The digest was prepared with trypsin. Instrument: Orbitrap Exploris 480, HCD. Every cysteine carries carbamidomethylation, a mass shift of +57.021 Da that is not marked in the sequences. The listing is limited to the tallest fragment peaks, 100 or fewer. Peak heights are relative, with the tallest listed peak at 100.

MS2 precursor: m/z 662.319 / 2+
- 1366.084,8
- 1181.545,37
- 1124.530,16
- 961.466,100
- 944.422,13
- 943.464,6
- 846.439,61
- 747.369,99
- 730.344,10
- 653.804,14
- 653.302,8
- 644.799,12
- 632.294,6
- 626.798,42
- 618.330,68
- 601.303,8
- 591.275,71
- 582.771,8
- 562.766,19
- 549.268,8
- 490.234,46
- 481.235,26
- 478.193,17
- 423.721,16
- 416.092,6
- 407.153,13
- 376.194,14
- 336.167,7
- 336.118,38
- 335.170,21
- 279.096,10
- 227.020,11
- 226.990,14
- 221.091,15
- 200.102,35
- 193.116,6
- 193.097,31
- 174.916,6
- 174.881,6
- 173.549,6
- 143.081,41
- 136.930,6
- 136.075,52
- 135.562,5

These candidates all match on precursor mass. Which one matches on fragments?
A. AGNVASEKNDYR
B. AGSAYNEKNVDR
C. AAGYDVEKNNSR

C
Matched b and y ions: 1 for A, 1 for B and 16 for C.

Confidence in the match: 99%
Peak identities: 136.08: imm(Y) | 143.08: b2 | 193.10: internal GY-CO | 200.10: b3 | 221.09: internal GY | 279.10: internal YD | 336.12: internal GYD | 376.19: y3 | 407.15: internal AGYD | 423.72: y7(2+) | 478.19: b5 | 481.24: y8(2+) | 490.23: y4 | 562.77: y9(2+) | 582.77: y10-NH3(2+) | 591.28: y10(2+) | 601.30: y5-NH3 | 618.33: y5 | 626.80: y11(2+) | 653.30: parent-H2O(2+) | 653.80: parent-NH3(2+) | 730.34: y6-NH3 | 747.37: y6 | 846.44: y7 | 943.46: y8-H2O | 961.47: y8 | 1124.53: y9 | 1181.55: y10